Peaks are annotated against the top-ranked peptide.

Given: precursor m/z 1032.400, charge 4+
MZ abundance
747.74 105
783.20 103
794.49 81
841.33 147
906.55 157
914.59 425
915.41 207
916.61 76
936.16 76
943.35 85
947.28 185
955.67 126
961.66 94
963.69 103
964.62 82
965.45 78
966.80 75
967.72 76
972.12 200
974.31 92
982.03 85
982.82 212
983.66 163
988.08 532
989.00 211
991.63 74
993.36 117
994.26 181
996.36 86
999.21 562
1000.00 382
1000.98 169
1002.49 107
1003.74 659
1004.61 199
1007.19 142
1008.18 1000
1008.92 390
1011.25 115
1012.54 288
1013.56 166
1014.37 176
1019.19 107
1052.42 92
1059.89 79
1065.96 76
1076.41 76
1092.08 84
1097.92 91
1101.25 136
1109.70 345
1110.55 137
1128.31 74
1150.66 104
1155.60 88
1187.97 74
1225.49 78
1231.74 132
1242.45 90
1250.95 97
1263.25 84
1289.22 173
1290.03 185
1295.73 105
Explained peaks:
y7 794.49
y10 +ITM[+15.9949] 1155.60
y16 2+ 914.59
y17 2+ +F 988.08
y18 2+ +E 1052.42
y19 2+ +N 1109.70
y21 2+ +DE 1231.74
b17 2+ 1012.54
b19 2+ +EF 1150.66
b16-H3PO4 2+ 906.55
parent-H3PO4 4+ 1008.18
Candidate: DQC[+57.0215]C[+57.0215]SGKGDMS[+79.9663]DEDDENEFFDAPEIITM[+15.9949]PENLGHK, 65% / DQC[+57.0215]C[+57.0215]S[+79.9663]GKGDMSDEDDENEFFDAPEIITM[+15.9949]PENLGHK, 25%
Too few site-determining ions to place the modification firmly.
Measured neutral mass: 4125.571 Da

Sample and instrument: The specimen is from Mus musculus. Experimental condition: material: hippocampus; time: 9 months of age; extract: TiO2-enriched phosphopeptides. Protein digestion was performed with trypsin. Spectra were recorded on LTQ Orbitrap Elite using CID fragmentation. Expect fragment mass errors of up to 0.5 m/z.